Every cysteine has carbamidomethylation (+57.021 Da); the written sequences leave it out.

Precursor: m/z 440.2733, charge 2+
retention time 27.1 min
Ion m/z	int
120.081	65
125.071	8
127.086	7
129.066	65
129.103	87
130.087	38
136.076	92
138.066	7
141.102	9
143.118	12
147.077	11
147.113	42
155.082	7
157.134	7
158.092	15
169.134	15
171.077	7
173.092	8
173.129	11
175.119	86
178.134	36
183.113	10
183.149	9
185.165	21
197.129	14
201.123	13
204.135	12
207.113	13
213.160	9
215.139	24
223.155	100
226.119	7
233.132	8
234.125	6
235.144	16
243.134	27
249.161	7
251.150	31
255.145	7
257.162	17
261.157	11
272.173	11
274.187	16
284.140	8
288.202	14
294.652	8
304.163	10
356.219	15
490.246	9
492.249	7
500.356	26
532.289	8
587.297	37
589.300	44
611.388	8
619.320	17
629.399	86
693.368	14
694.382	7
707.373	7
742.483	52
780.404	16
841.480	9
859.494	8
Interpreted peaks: 175.119 (y1+) | 274.187 (y2+) | 500.356 (y4+) | 629.399 (y5+) | 742.483 (y6+) | 251.150 (b2+) | 158.092 (y1-NH3+) | 257.162 (y2-NH3+) | 611.388 (y5-H2O+) | 223.155 (a2+) | 356.219 (internal IEI)
Proposed sequence: HIEIIVR
Certainty: confident, 99%
Other possibilities: none close
PTMs: none
Formula: C40H70N12O10
Calculated mass: 878.5338 Da
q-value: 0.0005
Stretches of unproven order: none

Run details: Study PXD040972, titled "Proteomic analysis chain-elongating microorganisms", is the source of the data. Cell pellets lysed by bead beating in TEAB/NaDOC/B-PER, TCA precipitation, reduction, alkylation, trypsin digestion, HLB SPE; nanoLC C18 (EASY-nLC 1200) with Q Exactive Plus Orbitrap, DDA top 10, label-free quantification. The sample: organism: Clostridium kluyveri-dominated enrichment culture; material: cell pellet; medium: mineral medium. Digestion enzyme: trypsin. Fragmentation was done with HCD.